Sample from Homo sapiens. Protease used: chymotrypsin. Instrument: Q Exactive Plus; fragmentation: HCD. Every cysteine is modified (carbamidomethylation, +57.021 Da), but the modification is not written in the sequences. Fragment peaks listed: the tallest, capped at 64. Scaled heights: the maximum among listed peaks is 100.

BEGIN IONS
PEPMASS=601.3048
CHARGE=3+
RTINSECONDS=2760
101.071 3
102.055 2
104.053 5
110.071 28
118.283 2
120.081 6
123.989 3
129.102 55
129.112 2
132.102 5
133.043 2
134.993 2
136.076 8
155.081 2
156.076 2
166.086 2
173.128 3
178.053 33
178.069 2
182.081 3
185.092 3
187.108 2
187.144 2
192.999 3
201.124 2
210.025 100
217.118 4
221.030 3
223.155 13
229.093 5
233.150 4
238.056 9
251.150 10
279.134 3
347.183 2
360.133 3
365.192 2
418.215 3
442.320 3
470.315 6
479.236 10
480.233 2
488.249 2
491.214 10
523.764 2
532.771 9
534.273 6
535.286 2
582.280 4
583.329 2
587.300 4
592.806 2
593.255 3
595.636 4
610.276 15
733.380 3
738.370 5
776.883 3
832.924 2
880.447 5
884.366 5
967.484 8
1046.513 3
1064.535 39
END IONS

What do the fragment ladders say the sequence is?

Precursor: m/z 601.3048; charge: 3+; neutral mass: 1800.893 Da.

y ions in order from the C-terminus, measured from water plus a proton (19.018):
y1 132.102: +113.084 = L/I
y2 233.150: +101.048 = T
y ion 733.380: +500.230 = an unassigned stretch
y ion 880.447: +147.067 = F
y ion 967.484: +87.037 = S
y ion 1064.535: +97.051 = P
Mass difference, last y ion to MH+: 737.36 = an unassigned stretch

The b series goes from the N-terminus, and its starting value is a proton (1.007):
b2 251.150: +250.143 = a gap that could be H + L/I
b3 365.192: +114.042 = N
b4 479.236: +114.044 = N
b5 610.276: +131.040 = M
b6 738.370: +128.094 = K

So far the sequence reads {250.143}NNMKPSF{500.230}TL, with masses in place of the unread parts. L stands for leucine or isoleucine, which have the same mass.

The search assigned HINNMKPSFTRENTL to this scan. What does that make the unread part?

HI accounts for the 250.143 gap (calc. 250.143).
TREN accounts for the 500.230 gap (calc. 500.234).
Whole peptide: calculated 1800.894 Da, measured 1800.893.

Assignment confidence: confident, 99%
Peak identities: 132.102 -> y1, 233.150 -> y2, 733.380 -> y6, 880.447 -> y7, 967.484 -> y8, 1064.535 -> y9, 532.771 -> y9++, 832.924 -> y14++, 251.150 -> b2, 365.192 -> b3, 479.236 -> b4, 610.276 -> b5, 738.370 -> b6, 418.215 -> b7++, 523.764 -> y9-H2O++, 347.183 -> b3-H2O, 593.255 -> b5-NH3, 223.155 -> a2, 582.280 -> a5, 360.133 -> int. NNM, 102.055 -> imm(E), 104.053 -> imm(M), 110.071 -> imm(H), 120.081 -> imm(F), 129.112 -> imm(R)